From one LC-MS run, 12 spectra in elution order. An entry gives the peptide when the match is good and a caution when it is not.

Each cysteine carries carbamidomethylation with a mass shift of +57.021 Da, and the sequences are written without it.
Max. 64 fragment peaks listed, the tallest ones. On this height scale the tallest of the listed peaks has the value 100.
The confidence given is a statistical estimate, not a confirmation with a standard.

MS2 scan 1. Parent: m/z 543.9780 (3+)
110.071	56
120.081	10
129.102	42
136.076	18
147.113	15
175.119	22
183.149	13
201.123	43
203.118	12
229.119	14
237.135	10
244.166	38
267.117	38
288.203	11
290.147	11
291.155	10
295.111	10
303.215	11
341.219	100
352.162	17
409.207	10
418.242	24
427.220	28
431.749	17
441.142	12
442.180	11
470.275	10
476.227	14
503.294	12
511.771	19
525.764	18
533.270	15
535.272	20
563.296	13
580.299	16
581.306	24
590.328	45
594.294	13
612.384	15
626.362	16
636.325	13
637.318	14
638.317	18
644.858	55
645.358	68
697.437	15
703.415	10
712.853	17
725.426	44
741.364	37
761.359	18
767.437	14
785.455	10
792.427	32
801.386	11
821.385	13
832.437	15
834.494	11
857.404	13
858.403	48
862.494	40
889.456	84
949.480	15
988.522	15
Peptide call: VRVDGVVHPLTDPPK picked at isotope +1 (prob. 99%)
Modified residues: none
Calculated mass: 1627.9046 Da
Backbone bonds with an ion: 7 of 14
Species: Mycobacterium tuberculosis
Observed mass: 1628.912 Da (M+1 peak)
Marked peaks:
147.113: y1
244.166: y2
341.219: y3
767.437: y7
470.275: b4
626.362: b6
725.426: b7
862.494: b8
431.749: b8(2+)
644.858: b12(2+)
129.102: y1-H2O
120.081: b2-NH3(2+)
697.437: a7
834.494: a8
427.220: PLTD internal
110.071: imm(H)
645.358: b12(2+) isotope

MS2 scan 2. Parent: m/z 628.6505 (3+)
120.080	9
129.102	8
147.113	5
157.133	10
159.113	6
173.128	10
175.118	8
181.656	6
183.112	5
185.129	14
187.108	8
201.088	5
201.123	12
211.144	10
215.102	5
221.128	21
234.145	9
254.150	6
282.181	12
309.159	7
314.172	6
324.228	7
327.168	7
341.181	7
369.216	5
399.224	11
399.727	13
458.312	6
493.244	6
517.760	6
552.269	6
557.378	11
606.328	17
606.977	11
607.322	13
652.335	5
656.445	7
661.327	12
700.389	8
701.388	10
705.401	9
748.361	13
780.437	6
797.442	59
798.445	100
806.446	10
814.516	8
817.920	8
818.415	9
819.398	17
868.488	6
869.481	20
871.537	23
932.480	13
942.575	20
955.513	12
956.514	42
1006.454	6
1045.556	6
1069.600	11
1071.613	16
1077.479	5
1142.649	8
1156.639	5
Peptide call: TFDERAAASGATVLCVSK picked at isotope +1 (prob. 90%)
Modified residues: only the fixed ones
Calculated mass: 1881.9255 Da
Backbone bonds with an ion: 8 of 17
Species: Mycobacterium tuberculosis
Observed mass: 1882.930 Da (M+1 peak)
Marked peaks:
147.113: y1
234.145: y2
493.244: y4
606.328: y5
705.401: y6
806.446: y7
817.920: y16(2+)
1006.454: b10
129.102: y1-H2O
221.128: a2
120.080: imm(F)
818.415: y16(2+) isotope

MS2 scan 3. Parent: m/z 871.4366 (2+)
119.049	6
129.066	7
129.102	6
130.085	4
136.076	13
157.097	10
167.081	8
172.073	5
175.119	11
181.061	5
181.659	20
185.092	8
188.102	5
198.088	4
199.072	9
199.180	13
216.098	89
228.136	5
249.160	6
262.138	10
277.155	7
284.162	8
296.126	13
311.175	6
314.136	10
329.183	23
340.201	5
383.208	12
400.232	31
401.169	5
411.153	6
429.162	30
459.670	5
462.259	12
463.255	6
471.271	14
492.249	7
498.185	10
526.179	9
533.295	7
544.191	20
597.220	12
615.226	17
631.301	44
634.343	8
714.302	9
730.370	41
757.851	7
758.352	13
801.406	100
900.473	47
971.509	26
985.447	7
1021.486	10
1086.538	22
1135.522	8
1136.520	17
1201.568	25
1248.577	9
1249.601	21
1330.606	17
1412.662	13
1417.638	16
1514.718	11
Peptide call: LLPSEDDAVAVCAPGAR picked at isotope +1 (prob. 95%)
Modified residues: only the fixed ones
Calculated mass: 1739.8512 Da
Backbone bonds with an ion: 13 of 16
Species: Mycobacterium tuberculosis
Observed mass: 1740.859 Da (M+1 peak)
Marked peaks:
175.119: y1
400.232: y4
471.271: y5
631.301: y6
730.370: y7
801.406: y8
900.473: y9
971.509: y10
1086.538: y11
1201.568: y12
1330.606: y13
1417.638: y14
757.851: y15(2+)
383.208: y4-NH3
199.180: a2
129.066: GA internal
157.097: PS-CO internal
167.081: PS-H2O internal
185.092: PS internal
296.126: PSE-H2O internal
314.136: PSE internal
401.169: DDAV internal
429.162: PSED internal
544.191: PSEDD internal
615.226: PSEDDA internal
758.352: y15(2+) isotope

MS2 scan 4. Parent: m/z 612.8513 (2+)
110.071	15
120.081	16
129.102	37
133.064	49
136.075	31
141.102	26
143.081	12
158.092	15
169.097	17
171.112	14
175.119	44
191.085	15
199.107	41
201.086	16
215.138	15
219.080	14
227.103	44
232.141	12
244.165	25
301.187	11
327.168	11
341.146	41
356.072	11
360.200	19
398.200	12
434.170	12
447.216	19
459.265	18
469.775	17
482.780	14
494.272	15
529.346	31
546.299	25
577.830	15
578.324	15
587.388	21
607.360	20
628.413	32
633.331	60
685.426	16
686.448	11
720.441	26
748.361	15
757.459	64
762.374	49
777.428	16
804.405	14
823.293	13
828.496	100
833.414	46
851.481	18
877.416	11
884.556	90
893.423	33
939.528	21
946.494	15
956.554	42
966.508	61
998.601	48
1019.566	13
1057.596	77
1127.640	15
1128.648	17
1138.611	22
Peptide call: PENPTVVLTVR (prob. 99%)
Modified residues: none
Calculated mass: 1223.6874 Da
Backbone bonds with an ion: 5 of 10
Species: Mycobacterium tuberculosis
Observed mass: 1223.688 Da
Marked peaks:
175.119: y1
587.388: y5
884.556: y8
998.601: y9
1127.640: y10
227.103: b2
341.146: b3
158.092: y1-NH3
199.107: a2
1128.648: y10 isotope

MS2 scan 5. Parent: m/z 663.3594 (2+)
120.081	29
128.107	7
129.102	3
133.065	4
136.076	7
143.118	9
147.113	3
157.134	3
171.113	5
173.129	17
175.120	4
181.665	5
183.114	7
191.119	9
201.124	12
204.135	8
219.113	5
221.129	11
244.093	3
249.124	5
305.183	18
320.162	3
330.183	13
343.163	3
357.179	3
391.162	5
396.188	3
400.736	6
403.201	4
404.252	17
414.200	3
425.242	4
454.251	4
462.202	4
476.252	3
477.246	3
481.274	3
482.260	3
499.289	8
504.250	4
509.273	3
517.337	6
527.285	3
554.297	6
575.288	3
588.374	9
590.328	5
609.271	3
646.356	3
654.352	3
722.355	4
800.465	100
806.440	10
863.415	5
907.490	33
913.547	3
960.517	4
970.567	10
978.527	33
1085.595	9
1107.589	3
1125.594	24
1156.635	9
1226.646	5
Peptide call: VTFATW(diox)AIVTGK (prob. 90%)
Modified residues: dioxidation on W6
Calculated mass: 1324.7027 Da
Backbone bonds with an ion: 11 of 11
Species: Mycobacterium tuberculosis
Observed mass: 1324.704 Da
Marked peaks:
147.113: y1
204.135: y2
305.183: y3
404.252: y4
517.337: y5
588.374: y6
806.440: y7
907.490: y8
454.251: y8(2+)
978.527: y9
1125.594: y10
1226.646: y11
201.124: b2
129.102: y1-H2O
960.517: y9-H2O
1107.589: y10-H2O
554.297: y10-H2O(2+)
183.114: b2-H2O
330.183: b3-H2O
173.129: a2
654.352: p-H2O(2+)
191.119: FA-CO internal
219.113: FA internal
221.129: TF-CO internal
249.124: TF internal
320.162: TFA internal
391.162: ATW(diox) internal
403.201: W(diox)AI internal
462.202: ATW(diox)A internal
504.250: TW(diox)AI internal
120.081: imm(F)

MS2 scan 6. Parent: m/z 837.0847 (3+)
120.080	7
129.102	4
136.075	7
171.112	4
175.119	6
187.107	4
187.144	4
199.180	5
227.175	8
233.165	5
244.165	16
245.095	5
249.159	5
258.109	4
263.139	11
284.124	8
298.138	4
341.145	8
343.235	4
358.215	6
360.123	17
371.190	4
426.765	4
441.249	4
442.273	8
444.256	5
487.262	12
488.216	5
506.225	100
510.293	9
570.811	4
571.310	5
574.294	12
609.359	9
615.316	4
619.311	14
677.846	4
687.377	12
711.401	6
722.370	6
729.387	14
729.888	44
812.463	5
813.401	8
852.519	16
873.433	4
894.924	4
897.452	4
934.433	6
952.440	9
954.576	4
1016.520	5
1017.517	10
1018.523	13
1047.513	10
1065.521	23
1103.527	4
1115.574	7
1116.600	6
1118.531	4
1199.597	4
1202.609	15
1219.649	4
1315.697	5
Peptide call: ADALVEHDTLPM(ox)DMTPAELVVPK picked at isotope +1 (prob. 45%); ADALVEHDTLPMDM(ox)TPAELVVPK picked at isotope +1 (prob. 45%)
The doubt is over which residue is modified.
Species: Mycobacterium tuberculosis
Observed mass: 2508.232 Da (M+1 peak)
Marked peaks for the first candidate:
244.165: y2
343.235: y3
852.519: y8
426.765: y8(2+)
722.370: y13(2+)
258.109: b3
371.190: b4
952.440: b9
1065.521: b10
129.102: y1-H2O
934.433: b9-H2O
1047.513: b10-H2O

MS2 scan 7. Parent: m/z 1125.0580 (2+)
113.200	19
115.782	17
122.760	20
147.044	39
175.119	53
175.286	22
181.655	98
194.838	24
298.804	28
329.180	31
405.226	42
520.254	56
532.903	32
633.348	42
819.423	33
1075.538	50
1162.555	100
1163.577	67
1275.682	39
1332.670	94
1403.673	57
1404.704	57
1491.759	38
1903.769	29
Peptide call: AAIDTAGGTSAGLSGAQWLDMVR picked at isotope +1 (prob. 90%)
Modified residues: none
Calculated mass: 2247.0954 Da
Backbone bonds with an ion: 8 of 22
Species: Mycobacterium tuberculosis
Observed mass: 2248.101 Da (M+1 peak)
Marked peaks:
175.119: y1
405.226: y3
520.254: y4
633.348: y5
819.423: y6
1075.538: y9
1162.555: y10
1332.670: y12
329.180: SAGL internal

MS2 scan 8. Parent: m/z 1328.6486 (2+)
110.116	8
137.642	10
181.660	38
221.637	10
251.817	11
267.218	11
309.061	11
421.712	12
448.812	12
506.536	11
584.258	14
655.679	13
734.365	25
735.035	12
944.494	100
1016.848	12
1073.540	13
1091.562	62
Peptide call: ATLGNM(ox)SPEFGSTAAIFPIDEETIK picked at isotope +1 (prob. 60%); something unlisted (prob. 40%)
Observed mass: 2655.283 Da (M+1 peak)
Marked peaks:
734.365: y6
944.494: y8
1091.562: y9
1073.540: y9-H2O
584.258: PIDEE internal

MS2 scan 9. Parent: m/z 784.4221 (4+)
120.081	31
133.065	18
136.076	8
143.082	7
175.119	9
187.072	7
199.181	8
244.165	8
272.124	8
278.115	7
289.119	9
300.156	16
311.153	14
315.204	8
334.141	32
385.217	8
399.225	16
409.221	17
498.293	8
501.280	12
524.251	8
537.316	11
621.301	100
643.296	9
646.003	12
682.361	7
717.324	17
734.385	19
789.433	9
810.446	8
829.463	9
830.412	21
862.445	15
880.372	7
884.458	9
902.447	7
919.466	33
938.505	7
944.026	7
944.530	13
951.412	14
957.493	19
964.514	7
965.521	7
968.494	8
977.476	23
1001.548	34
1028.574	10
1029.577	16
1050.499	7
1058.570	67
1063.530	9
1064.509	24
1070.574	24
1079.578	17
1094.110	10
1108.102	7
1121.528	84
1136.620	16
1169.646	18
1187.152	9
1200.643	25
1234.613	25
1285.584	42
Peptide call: GTVALRPDAGPSWLRPLVDNVGQIPDAYR picked at isotope +1 (prob. 90%)
Modified residues: none
Calculated mass: 3132.6469 Da
Backbone bonds with an ion: 13 of 28
Species: Mycobacterium tuberculosis
Observed mass: 3133.659 Da (M+1 peak)
Marked peaks:
175.119: y1
409.221: y3
524.251: y4
621.301: y5
311.153: y5(2+)
734.385: y6
862.445: y7
919.466: y8
810.446: b8
938.505: b10
789.433: b15(2+)
944.026: b18(2+)
1001.548: b19(2+)
1058.570: b20(2+)
1108.102: b21(2+)
1136.620: b22(2+)
1200.643: b23(2+)
902.447: y8-NH3
136.076: imm(Y)
944.530: b18(2+) isotope

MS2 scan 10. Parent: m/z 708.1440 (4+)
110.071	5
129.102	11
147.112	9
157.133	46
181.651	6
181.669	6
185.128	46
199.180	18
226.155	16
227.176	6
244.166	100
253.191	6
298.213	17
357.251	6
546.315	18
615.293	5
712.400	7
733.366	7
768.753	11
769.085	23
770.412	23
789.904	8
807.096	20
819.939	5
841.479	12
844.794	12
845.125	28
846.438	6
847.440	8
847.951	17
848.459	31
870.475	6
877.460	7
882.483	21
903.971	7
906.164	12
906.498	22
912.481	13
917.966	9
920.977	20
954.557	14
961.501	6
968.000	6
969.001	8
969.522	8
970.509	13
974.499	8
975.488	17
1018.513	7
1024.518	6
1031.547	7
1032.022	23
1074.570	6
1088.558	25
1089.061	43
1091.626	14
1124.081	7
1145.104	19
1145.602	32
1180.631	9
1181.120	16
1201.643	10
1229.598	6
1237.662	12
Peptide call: LALIDVRDPVEW(kyn)DIVHIDGAQLIPK (prob. 75%); something unlisted (prob. 25%)
Observed mass: 2828.547 Da
Marked peaks:
147.112: y1
244.166: y2
357.251: y3
841.479: y8
954.557: y9
1091.626: y10
546.315: y10(2+)
768.753: y20(3+)
807.096: y21(3+)
844.794: y22(3+)
882.483: y23(3+)
906.164: y24(3+)
185.128: b2
298.213: b3
1180.631: b21(2+)
129.102: y1-H2O
226.155: y2-H2O
157.133: a2
110.071: imm(H)
769.085: y20(3+) isotope
845.125: y22(3+) isotope
906.498: y24(3+) isotope

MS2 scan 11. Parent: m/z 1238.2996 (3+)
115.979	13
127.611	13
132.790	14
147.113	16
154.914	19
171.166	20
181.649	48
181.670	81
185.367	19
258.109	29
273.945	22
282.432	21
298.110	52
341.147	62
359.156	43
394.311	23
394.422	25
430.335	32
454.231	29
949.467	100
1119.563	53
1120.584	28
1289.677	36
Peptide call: AGETIAASDLEEQLLSHPAIFSAAAVGLPDQYLGEK picked at isotope +1 (prob. 60%); something unlisted (prob. 40%)
Observed mass: 3711.877 Da (M+1 peak)
Marked peaks:
147.113: y1
949.467: y8
1119.563: y10
1289.677: y12
258.109: b3
359.156: b4
341.147: b4-H2O
454.231: b5-H2O

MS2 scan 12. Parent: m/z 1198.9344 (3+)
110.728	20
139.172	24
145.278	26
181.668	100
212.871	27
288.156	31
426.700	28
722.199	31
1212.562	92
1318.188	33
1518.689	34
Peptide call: TVSPIDFWEHPTINALAAYLAAPEPSPDSDAAVK picked at isotope +1 (prob. 60%); something unlisted (prob. 40%)
Observed mass: 3593.781 Da (M+1 peak)
Marked peaks:
288.156: b3
1212.562: b10

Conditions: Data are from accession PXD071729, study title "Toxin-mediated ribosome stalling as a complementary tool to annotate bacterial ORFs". The sample is from Mycobacterium tuberculosis H37Rv. Digest: trypsin. Acquisition was done on Orbitrap Eclipse.